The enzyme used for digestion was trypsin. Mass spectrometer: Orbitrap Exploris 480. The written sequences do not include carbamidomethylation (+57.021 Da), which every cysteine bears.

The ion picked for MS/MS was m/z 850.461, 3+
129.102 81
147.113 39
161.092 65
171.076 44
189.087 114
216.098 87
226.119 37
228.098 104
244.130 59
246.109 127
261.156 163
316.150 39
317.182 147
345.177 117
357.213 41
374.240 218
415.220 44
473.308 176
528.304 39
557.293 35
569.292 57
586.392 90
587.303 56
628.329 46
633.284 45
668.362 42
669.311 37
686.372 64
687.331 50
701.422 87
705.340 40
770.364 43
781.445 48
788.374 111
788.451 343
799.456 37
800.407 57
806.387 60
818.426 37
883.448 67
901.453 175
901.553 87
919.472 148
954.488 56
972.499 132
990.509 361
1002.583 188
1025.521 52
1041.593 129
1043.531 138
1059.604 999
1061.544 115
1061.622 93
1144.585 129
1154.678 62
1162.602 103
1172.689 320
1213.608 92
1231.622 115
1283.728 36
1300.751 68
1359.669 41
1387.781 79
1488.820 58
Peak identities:
147.113 → y1
261.156 → y2
374.240 → y3
473.308 → y4
586.392 → y5
701.422 → y6
788.451 → y7
1002.583 → y9
1059.604 → y10
1172.689 → y11
1300.751 → y12
1387.781 → y13
1488.820 → y14
189.087 → b2
246.109 → b3
345.177 → b4
705.340 → b8
806.387 → b9
919.472 → b10
990.509 → b11
1061.544 → b12
1162.602 → b13
129.102 → y1-H2O
244.130 → y2-NH3
357.213 → y3-NH3
1041.593 → y10-H2O
1154.678 → y11-H2O
1283.728 → y12-NH3
171.076 → b2-H2O
228.098 → b3-H2O
687.331 → b8-H2O
788.374 → b9-H2O
972.499 → b11-H2O
1043.531 → b12-H2O
1144.585 → b13-H2O
1231.622 → b14-H2O
1359.669 → b15-H2O
161.092 → a2
317.182 → a4
216.098 → int(SQ)
316.150 → int(LSD)
415.220 → int(SDIV)
Candidate: TSGVSTTATLAATSQIGTLSDIVLNK
Conf.: almost certain
PTMs: none; Calculated monoisotopic mass: 2548.3596 Da; Share of listed intensity explained: 81%; Backbone bonds with an ion: 20 of 25; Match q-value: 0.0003; Residues the ladder does not order: T1-S2, S5-A8, T18-L19